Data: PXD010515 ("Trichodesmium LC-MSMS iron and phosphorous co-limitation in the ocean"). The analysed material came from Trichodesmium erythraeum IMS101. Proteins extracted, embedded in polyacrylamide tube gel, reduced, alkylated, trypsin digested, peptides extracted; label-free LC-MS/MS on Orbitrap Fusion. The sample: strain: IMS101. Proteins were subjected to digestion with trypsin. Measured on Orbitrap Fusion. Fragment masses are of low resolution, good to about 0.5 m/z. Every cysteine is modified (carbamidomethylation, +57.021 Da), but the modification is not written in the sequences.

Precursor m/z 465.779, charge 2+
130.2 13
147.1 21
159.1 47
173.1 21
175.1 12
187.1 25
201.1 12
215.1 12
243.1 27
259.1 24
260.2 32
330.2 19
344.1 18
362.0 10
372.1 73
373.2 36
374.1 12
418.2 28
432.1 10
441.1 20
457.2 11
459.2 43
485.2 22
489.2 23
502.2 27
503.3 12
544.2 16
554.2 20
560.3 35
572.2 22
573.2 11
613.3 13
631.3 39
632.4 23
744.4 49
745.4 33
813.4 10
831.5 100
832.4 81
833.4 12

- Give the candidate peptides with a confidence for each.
  * VSLEELLK	firm

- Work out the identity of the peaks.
  y7 831.5, y6 744.4, a2 159.1, y5 631.3, y2 260.2, y2-NH3 243.1, y4 502.2, b2 187.1, y1 147.1, y5-H2O 613.3, y4 13C 503.3

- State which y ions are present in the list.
  y1, y2, y4, y5, y6 and y7.

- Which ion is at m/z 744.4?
  m/z 744.4 is identified as y6, representing the last 6 residues (LEELLK), charge 1+.

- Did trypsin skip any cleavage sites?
  None.

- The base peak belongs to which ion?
  The ion y7 accounts for m/z 831.5: the last 7 residues (SLEELLK), charge 1+.